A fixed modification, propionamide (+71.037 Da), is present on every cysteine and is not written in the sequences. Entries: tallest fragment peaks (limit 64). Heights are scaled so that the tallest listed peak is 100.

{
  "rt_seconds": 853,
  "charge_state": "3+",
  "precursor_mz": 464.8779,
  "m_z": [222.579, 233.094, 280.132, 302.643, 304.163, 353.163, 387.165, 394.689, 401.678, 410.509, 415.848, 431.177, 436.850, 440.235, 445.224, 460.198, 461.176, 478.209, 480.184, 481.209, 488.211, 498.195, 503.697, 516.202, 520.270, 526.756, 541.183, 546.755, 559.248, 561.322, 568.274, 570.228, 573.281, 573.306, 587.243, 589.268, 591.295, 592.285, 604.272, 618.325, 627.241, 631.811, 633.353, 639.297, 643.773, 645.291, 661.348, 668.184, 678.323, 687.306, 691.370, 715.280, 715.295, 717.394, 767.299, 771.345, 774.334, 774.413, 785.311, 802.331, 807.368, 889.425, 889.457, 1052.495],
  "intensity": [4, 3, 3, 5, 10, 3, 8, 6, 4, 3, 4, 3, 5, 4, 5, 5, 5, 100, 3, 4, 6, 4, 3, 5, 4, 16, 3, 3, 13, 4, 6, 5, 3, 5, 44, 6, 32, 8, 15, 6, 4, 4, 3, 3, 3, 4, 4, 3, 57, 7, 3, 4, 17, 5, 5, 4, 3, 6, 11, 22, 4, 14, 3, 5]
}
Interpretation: DDREAQSICER
Est. probability: 0.99
Molecular formula: C53H89N19O23S
Bond coverage: 8 of 10
Neutral mass: 1391.612 Da
Fragment annotation: 304.163 = y2 +ER | 478.209 = y3 +C | 591.295 = y4 +I | 678.323 = y5 +S | 639.297 = y10++ | 387.165 = b3 +DDR | 516.202 = b4 +E | 587.243 = b5 +A | 715.295 = b6 +Q | 802.331 = b7 +S | 401.678 = b7++ | 460.198 = y3-H2O | 461.176 = y3-NH3 | 573.281 = y4-H2O | 394.689 = y6-H2O++ | 498.195 = b4-H2O | 785.311 = b7-NH3 | 488.211 = a4 | 559.248 = a5 | 687.306 = a6 | 774.334 = a7

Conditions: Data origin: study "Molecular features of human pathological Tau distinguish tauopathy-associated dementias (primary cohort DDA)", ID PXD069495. The sample was sourced from Homo sapiens. Sample details: material: cerebral cortex; clinical group: chronic traumatic encephalopathy; extract: sarkosyl-insoluble fraction. The proteins had been digested by trypsin. The measurements were made on timsTOF Pro.